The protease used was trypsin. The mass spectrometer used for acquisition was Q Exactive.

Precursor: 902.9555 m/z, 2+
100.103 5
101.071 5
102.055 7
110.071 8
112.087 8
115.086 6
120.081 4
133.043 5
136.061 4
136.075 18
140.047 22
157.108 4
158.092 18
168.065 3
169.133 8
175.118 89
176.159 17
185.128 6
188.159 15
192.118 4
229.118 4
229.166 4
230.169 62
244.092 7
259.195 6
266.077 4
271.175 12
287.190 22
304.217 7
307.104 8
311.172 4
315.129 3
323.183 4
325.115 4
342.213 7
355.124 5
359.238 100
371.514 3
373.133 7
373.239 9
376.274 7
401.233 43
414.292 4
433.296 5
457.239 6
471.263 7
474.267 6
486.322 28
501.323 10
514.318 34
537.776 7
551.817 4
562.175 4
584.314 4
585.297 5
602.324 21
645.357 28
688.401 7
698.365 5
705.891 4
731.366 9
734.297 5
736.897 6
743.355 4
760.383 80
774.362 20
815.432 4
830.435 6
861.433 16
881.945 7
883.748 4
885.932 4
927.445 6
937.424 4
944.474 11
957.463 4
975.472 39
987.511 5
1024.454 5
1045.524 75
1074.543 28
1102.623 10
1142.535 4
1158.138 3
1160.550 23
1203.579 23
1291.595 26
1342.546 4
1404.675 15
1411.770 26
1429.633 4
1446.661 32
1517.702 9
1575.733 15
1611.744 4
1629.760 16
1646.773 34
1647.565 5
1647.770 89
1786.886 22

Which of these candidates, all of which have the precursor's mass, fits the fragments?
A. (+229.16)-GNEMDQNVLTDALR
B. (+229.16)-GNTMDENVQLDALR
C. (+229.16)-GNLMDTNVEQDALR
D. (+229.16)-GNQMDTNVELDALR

Answer: C, (+229.16)-GNLMDTNVEQDALR.

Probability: 0.99
Peak annotations: y1 +R = 175.12 | y3 +AL = 359.24 | y4 +D = 474.27 | y5 +Q = 602.32 | y6 +E = 731.37 | y7 +V = 830.44 | y8 +N = 944.47 | y9 +T = 1045.52 | y10 +D = 1160.55 | y11 +M = 1291.60 | y12 +L = 1404.68 | b1 +(+229.16)-G = 287.19 | b2 +N = 401.23 | b3 +L = 514.32 | b4 +M = 645.36 | b5 +D = 760.38 | b6 +T = 861.43 | b7 +N = 975.47 | b8 +V = 1074.54 | b9 +E = 1203.58 | b11 +QD = 1446.66 | b12 +A = 1517.70 | y1-H2O = 157.11 | y1-NH3 = 158.09 | y2-NH3 = 271.18 | y3-NH3 = 342.21 | y4-NH3 = 457.24 | y5-H2O = 584.31 | y5-NH3 = 585.30 | y8-NH3 = 927.45 | y10-H2O = 1142.54 | b5-NH3 = 743.36 | b7-H2O = 957.46 | b11-NH3 = 1429.63 | a1 = 259.20 | a2 = 373.24 | a3 = 486.32 | internal AL = 185.13 | internal VE = 229.12 | internal QD = 244.09 | internal QDA = 315.13 | internal EQD-H2O = 355.12 | internal EQD = 373.13 | imm(Q) = 101.07 | imm(E) = 102.06 | imm(R-NH3) = 112.09 | tag ion = 230.17